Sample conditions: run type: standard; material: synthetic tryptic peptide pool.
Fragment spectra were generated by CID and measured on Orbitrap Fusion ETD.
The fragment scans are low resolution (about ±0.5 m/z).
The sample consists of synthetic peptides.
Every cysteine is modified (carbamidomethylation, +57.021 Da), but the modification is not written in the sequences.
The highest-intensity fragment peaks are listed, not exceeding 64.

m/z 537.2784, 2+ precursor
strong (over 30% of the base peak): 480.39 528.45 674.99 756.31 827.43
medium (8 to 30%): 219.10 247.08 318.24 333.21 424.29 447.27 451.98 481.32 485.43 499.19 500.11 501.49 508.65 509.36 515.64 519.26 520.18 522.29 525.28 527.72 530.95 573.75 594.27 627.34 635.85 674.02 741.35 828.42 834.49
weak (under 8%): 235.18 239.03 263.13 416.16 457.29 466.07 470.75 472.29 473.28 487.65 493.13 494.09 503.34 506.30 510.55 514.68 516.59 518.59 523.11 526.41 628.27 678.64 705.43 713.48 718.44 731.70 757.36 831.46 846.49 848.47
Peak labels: y3 +SAR 333.21; y4 +F 480.39; y5 +F 627.34; y6 +E 756.31; y7 +A 827.43; b2 +VF 247.08; b3 +A 318.24; b4 +E 447.27; b5 +F 594.27; b6 +F 741.35; a2 219.10; p-H2O++ 528.45; y4 iso1 481.32; y5 iso1 628.27; y6 iso1 757.36
ID: VFAEFFSAR
Reliability: near certain
Modified residues: none
Molecular formula: C52H72N12O13
Theoretical neutral mass: 1072.5342 Da
Error: +7.5 ppm
Backbone bonds with an ion: 5 of 8
Cleavage: one end was not made by the enzyme